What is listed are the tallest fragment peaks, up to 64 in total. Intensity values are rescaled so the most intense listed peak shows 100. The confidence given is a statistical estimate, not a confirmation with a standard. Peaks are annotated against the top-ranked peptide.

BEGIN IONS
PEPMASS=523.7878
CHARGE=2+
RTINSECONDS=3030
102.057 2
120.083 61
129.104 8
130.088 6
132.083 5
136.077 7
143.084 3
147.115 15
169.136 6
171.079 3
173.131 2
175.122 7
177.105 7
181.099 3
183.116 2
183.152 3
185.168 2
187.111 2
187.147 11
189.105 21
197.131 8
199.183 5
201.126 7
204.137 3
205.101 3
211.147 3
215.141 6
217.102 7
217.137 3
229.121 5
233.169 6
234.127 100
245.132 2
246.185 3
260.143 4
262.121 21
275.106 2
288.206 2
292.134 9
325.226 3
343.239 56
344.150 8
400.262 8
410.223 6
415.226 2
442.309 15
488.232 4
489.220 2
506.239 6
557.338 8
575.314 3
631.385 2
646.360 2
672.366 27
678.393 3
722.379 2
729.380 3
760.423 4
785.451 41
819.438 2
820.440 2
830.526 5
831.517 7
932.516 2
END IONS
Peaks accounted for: {"147.12": "y1", "246.19": "y2", "343.24": "y3", "442.31": "y4", "557.34": "y5", "672.37": "y6", "785.45": "y7", "932.52": "y8", "262.12": "b2", "129.10": "y1-H2O", "130.09": "y1-NH3", "325.23": "y3-H2O", "234.13": "a2", "169.14": "int(VP-CO)", "197.13": "int(VP)", "201.13": "int(LD-CO)", "229.12": "int(LD)", "344.15": "int(LDD)", "120.08": "immonium F"}
Top candidate: (cam)-GFLDDVPVK
Certainty: very likely, 85%
Calculated mass: 1045.5444 Da; Error: +15.9 ppm; Explained intensity: 67%; Bond coverage: 8 of 8; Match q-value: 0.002; Organism: Brochothrix thermosphacta; Neutral mass: 1045.561 Da

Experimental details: Experimental condition: material: bacterial cells; medium: meat simulation medium; time: exponential growth phase. Proteolysis: trypsin. Fragmentation by HCD; spectra measured on Q Exactive HF-X.